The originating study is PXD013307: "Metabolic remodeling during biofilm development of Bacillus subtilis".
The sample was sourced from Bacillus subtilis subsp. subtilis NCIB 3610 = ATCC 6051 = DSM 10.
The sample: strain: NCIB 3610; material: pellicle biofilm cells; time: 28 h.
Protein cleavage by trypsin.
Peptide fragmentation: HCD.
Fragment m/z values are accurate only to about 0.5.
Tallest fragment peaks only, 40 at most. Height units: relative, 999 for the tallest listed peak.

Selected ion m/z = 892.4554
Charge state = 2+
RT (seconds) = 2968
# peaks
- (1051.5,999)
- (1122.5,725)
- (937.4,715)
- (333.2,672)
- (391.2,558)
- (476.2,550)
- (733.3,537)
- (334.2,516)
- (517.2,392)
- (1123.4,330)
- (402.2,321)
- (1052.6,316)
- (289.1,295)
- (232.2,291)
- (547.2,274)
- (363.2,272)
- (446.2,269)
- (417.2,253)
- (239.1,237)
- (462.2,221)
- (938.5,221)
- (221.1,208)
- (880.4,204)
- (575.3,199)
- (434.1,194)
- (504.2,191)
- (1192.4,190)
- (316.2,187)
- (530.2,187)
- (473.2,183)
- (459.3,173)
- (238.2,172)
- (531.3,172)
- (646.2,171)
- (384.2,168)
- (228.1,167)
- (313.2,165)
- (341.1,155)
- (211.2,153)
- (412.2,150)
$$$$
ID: GLYGLASANGFSEAITGR
Probability correct: 99%
Modifications: none | Calculated mass: 1782.8901 Da | Error: +3.5 ppm | Matched intensity: 65% | Bond coverage: 12 of 17 | Protein match: Toxin YqcG (yqcG, P45942) | Location: 354-371 | Organism: Bacillus subtilis | Observed mass: 1782.896 Da
Annotation: y2 at 232.2; y3 at 333.2; y4 at 446.2; y5 at 517.2; y6 at 646.2; y8 at 880.4; y9 at 937.4; y10 at 1051.5; y11 at 1122.5; b4 at 391.2; b5 at 504.2; b6 at 575.3; a4 at 363.2; a5 at 476.2; a6 at 547.2; b3-H2O or y3-NH3 at 316.2; y7 or b8 at 733.3; y9 13C at 938.5; y10 13C at 1052.6; y11 13C at 1123.4